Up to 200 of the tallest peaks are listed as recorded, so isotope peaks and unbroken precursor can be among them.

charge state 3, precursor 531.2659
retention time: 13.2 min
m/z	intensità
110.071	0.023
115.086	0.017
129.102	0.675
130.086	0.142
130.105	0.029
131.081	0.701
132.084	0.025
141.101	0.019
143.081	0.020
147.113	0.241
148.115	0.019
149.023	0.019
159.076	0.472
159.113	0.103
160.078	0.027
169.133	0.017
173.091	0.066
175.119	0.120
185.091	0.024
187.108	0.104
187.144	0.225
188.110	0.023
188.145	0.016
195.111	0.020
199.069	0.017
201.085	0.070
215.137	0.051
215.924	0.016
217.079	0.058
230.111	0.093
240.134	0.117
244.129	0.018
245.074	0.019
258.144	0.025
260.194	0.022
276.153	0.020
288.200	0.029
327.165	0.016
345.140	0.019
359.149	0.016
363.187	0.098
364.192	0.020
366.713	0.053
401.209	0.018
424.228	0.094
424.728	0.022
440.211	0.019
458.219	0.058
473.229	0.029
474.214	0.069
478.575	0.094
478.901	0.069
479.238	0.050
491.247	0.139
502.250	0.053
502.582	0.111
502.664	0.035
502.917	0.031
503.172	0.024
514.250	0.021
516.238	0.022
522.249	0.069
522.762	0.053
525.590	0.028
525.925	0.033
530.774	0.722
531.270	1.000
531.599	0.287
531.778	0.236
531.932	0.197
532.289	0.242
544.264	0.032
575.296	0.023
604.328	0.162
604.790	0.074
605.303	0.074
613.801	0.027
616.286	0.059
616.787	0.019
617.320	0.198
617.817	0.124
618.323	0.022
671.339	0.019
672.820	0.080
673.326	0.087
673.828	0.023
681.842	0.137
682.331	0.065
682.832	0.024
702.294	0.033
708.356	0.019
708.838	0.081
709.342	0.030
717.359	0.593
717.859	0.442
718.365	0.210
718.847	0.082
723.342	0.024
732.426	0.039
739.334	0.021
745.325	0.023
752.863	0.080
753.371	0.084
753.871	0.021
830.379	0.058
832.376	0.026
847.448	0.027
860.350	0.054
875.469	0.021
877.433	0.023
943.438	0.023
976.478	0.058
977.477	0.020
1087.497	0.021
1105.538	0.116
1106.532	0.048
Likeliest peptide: SAAEKEEDKIQSEK
Confidence: 99%
Precursor mass error: +1.4 ppm
Share of listed intensity explained: 55%
Backbone bonds with an ion: 13 of 13
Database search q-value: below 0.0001
Assigned peaks:
int AA-CO	115.086
y1-H2O	129.102
y1-NH3	130.086
y1-H2O isotope	130.105
a2	131.081
a2 isotope	132.084
int AA	143.081
y1	147.113
y1 isotope	148.115
b2	159.076
b2 isotope	160.078
y3-H2O++	173.091
int AE	201.085
b3	230.111
b5++	244.129
y2-H2O	258.144
y2	276.153
int QSE	345.140
b4	359.149
y3	363.187
y3 isotope	364.192
y6++	366.713
y7++	424.228
y7++ isotope	424.728
y4-H2O	473.229
y4-NH3	474.214
y12+++	478.575
y4	491.247
y13+++	502.250
prec-NH3+++	525.590
prec-NH3+++ isotope	525.925
y9-H2O++	544.264
y5	604.328
b6	616.286
y10++	617.320
y10++ isotope	617.817
y10++ 2nd isotope	618.323
y11-NH3++	673.326
y11-NH3++ isotope	673.828
y11++	681.842
y12-H2O++	708.356
y12-NH3++	708.838
y12-NH3++ isotope	709.342
y12++	717.359
y12++ isotope	717.859
y12++ 2nd isotope	718.365
b13++	723.342
y6	732.426
b7	745.325
y13++	752.863
y13++ isotope	753.371
y13++ 2nd isotope	753.871
y7	847.448
b8	860.350
y8	976.478
y8 isotope	977.477
y9	1105.538
y9 isotope	1106.532

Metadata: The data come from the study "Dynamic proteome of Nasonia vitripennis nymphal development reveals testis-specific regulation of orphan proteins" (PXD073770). Sample: Nasonia vitripennis. Cleavage enzyme: trypsin. For these measurements the instrument was Q Exactive HF.